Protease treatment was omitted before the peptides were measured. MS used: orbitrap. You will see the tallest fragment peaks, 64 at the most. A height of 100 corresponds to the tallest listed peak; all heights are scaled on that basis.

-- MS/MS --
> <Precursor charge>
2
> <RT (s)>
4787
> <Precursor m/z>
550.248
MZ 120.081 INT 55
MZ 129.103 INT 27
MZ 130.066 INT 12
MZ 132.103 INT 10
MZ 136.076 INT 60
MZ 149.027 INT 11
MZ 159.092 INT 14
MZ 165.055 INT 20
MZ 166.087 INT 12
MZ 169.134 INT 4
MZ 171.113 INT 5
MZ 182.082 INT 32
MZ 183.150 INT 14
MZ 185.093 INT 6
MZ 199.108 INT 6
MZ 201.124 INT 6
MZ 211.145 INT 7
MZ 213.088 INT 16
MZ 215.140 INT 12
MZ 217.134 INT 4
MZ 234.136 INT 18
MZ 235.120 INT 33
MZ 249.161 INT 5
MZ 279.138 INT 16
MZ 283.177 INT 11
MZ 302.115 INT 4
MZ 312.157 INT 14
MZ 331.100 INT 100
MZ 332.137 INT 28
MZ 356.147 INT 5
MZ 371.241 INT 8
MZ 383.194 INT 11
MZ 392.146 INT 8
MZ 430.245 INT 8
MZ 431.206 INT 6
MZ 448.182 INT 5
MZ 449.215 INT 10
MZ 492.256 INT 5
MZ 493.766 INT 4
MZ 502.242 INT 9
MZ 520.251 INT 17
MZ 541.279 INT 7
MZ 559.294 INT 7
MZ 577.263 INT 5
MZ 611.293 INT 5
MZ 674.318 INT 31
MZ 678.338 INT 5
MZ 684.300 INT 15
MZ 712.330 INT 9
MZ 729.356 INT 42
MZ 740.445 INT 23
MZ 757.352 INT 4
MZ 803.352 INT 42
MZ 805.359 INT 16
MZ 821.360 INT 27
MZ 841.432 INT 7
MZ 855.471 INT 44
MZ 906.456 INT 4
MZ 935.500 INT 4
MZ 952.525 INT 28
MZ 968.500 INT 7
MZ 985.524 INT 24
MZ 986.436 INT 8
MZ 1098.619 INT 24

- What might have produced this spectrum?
  1. HPDVAWDLM[Oxidation] [0.99]

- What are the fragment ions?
  279.14 y2
235.12 b2
449.22 b4
520.25 b5
821.36 b7
215.14 y2-CH4SO
332.14 b3-H2O
431.21 b4-H2O
502.24 b5-H2O
803.35 b7-H2O
492.26 a5
159.09 imm(W)

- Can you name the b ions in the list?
  b2, b4, b5 and b7.

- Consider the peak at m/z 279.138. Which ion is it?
  You are looking at y2 at m/z 279.138, which corresponds to the last 2 residues (LM), charge 1+.

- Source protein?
  Rho guanine nucleotide exchange factor 40 (ARHGEF40, Q8TER5), residues 523 to 531.